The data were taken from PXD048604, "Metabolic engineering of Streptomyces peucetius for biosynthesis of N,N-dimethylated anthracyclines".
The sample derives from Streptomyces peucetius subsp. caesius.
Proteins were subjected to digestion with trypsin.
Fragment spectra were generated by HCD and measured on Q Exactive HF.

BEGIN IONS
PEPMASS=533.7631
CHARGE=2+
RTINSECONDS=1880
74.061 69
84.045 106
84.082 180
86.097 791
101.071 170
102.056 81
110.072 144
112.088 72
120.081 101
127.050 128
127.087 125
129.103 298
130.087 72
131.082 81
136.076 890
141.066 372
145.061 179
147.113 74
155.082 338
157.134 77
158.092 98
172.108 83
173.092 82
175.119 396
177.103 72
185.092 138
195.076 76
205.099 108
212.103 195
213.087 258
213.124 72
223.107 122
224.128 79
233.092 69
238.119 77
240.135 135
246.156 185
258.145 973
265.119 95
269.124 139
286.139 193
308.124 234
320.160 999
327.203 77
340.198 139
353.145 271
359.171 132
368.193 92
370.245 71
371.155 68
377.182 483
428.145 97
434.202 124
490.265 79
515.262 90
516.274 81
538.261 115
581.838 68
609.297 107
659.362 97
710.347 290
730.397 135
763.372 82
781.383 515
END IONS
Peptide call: [Carbamidomethyl]-DLATAYEAR
Certainty: 0.35
Runners-up: D[Carbamidomethyl]LATAYEAR, 0.25
Neutral mass: 1065.512 Da
Matched peaks for the first candidate: imm. T 74.06 | imm. E-H2O 84.05 | imm. L/I 86.10 | imm. E 102.06 | imm. R-NH3 112.09 | imm. Y 136.08 | a1 145.06 | y1-NH3 158.09 | y1 175.12 | y2 246.16 | a2 258.15 | b2 286.14 | y4 538.26 | y5 609.30 | y6 710.35 | y7-H2O 763.37 | y7 781.38